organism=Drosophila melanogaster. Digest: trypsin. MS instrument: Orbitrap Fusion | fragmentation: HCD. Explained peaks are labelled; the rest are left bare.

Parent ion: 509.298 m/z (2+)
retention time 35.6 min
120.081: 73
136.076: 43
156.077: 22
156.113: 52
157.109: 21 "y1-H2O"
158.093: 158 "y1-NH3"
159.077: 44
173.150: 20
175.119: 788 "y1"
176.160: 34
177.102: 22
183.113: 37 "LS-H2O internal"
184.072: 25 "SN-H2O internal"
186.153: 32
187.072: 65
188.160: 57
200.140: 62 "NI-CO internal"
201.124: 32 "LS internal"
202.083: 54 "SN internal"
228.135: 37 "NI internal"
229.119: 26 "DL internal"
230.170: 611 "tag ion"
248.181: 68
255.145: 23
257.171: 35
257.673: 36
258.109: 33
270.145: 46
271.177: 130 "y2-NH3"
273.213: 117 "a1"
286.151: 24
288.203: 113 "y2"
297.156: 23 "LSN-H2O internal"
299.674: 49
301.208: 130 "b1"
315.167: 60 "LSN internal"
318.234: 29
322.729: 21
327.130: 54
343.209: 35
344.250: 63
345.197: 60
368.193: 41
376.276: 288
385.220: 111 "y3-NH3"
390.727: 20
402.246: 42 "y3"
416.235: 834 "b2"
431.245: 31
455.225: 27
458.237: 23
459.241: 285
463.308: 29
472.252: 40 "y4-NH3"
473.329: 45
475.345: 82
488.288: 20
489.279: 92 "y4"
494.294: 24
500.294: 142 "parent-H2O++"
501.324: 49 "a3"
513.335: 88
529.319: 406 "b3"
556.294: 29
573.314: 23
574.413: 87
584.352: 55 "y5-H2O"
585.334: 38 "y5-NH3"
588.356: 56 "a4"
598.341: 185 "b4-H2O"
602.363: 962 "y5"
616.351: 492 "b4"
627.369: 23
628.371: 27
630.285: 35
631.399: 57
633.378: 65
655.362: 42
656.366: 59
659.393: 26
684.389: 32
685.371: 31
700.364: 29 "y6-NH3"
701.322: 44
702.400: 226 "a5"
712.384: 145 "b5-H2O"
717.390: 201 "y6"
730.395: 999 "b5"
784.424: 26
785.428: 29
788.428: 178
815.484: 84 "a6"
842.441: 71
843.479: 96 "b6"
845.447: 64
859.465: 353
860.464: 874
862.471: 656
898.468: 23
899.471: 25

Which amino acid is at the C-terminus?
Arginine (R)

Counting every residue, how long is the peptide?
Residues: 7.

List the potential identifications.
1. [TMT6plex]-ADLSNIR (99%)

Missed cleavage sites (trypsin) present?
Missed sites: 0.